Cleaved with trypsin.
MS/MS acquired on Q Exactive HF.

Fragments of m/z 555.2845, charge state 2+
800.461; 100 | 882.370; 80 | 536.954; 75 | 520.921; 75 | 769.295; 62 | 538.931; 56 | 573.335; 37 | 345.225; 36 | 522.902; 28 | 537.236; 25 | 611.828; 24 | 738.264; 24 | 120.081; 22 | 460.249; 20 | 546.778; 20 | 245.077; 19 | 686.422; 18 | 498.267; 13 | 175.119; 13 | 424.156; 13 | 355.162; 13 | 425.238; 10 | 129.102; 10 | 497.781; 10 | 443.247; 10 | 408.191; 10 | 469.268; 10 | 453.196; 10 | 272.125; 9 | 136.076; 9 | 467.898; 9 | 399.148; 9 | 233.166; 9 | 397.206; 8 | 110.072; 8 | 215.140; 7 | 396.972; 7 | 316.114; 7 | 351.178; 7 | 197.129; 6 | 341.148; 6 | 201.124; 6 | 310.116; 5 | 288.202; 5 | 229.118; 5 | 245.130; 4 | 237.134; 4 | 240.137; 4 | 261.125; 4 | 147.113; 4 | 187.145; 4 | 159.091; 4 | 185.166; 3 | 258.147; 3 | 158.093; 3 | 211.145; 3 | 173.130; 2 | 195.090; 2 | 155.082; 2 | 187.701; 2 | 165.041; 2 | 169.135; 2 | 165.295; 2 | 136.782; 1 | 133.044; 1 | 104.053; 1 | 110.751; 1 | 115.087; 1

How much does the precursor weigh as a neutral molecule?
1108.554 Da. Working: subtract the proton mass 1.00728 from the m/z, then multiply by 2.

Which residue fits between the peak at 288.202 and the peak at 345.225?
Between the peaks lies a gap of 57.023, matching glycine (G), for which the residue mass is 57.021.

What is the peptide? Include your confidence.
DGHNILDGLR
Est. probability: 90%

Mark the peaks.
| m/z | ion |
|---|---|
| 110.072 | H immonium |
| 158.093 | y_1-NH3 |
| 175.119 | y_1 |
| 288.202 | y_2 |
| 310.116 | b_3 |
| 345.225 | y_3 |
| 424.156 | b_4 |
| 460.249 | y_4 |
| 469.268 | y_8 2+ |
| 497.781 | y_9 2+ |
| 537.236 | b_5 |
| 546.778 | p-NH3 2+ |
| 573.335 | y_5 |
| 686.422 | y_6 |
| 800.461 | y_7 |

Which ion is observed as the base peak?
m/z 800.461 is labelled y_7, which refers to the last 7 residues (NILDGLR), charge 1+.

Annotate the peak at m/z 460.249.
Identity of m/z 460.249: y_4 - the last 4 residues (DGLR), charge 1+.

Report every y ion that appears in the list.
y1, y2, y3, y4, y5, y6, y7, y8 and y9.

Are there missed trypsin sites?
No.